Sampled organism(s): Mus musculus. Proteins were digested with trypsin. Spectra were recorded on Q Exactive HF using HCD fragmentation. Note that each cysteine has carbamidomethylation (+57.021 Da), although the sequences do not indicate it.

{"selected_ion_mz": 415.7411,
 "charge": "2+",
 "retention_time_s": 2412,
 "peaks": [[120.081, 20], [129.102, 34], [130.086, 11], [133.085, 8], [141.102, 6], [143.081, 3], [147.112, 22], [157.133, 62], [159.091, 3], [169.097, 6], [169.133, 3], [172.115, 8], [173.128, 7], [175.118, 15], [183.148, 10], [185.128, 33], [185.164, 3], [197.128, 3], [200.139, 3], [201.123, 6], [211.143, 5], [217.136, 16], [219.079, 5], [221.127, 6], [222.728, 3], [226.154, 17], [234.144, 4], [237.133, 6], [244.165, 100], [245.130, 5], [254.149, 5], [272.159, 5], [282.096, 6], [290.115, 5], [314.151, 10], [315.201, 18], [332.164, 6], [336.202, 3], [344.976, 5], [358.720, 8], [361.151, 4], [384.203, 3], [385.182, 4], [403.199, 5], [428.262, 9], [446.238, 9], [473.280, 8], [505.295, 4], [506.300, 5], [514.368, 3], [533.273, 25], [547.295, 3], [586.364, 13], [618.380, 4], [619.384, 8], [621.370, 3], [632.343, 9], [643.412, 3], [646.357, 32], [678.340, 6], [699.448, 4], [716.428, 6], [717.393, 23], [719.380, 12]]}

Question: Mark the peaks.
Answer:
147.112,y1+
244.165,y2+
315.201,y3+
446.238,y4+
533.273,y5+
646.357,y6+
717.393,y7+
185.128,b2+
129.102,y1-H2O+
130.086,y1-NH3+
226.154,y2-H2O+
157.133,a2+
141.102,int AP-CO
169.097,int AP
173.128,int LS-CO
201.123,int LS
219.079,int SM
254.149,int ALS-H2O
272.159,int ALS
290.115,int SMA
314.151,int LSM-H2O
332.164,int LSM
403.199,int ALSM

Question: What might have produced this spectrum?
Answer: LALSMAPK 99%

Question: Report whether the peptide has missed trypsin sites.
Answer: No missed sites.

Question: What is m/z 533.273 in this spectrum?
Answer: The peak at m/z 533.273 is the ion y5+, which here means the last 5 residues (SMAPK), charge 1+.